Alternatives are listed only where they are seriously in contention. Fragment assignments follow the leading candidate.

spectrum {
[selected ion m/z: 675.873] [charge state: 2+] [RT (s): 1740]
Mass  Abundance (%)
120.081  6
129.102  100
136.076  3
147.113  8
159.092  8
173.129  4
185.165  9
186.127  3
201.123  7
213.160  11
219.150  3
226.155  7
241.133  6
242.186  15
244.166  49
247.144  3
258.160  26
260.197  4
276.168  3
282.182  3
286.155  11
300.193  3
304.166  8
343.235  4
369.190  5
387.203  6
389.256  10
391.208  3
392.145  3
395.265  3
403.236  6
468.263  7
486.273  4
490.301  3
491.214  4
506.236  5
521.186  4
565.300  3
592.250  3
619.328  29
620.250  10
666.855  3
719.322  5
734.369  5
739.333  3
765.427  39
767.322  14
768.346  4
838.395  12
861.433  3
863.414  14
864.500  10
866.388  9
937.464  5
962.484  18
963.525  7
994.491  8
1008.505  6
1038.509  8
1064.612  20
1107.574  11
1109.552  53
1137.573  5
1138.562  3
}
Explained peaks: 147.113 (y1), 244.166 (y2), 343.235 (y3), 490.301 (y4), 734.369 (y6), 863.414 (y7), 962.484 (y8), 1109.552 (y9), 619.328 (y10^2), 242.186 (b2), 389.256 (b3), 861.433 (b7), 1008.505 (b8), 1107.574 (b9), 129.102 (y1-18), 226.155 (y2-18), 392.145 (internal DEF), 491.214 (internal FVED), 521.186 (internal EDEF), 120.081 (immonium F)
What it could be:
  IKFVEDEFVPK - 99%
Chemical formula: C65H99N13O18 | Share of listed intensity explained: 52% | Cleavages seen: 9 of 10 | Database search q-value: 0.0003 | Measured neutral mass: 1349.731 Da | Order taken from the database: D6-E7

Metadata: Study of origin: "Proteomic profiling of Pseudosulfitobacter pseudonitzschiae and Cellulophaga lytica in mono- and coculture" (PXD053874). The study's record names Cellulophaga lytica and Pseudosulfitobacter pseudonitzschiae. Recorded for this sample: material: cells from agar colonies; medium: RMAR agar (1.2% agar). For digestion, trypsin was used. Acquisition: HCD on Orbitrap Exploris 480.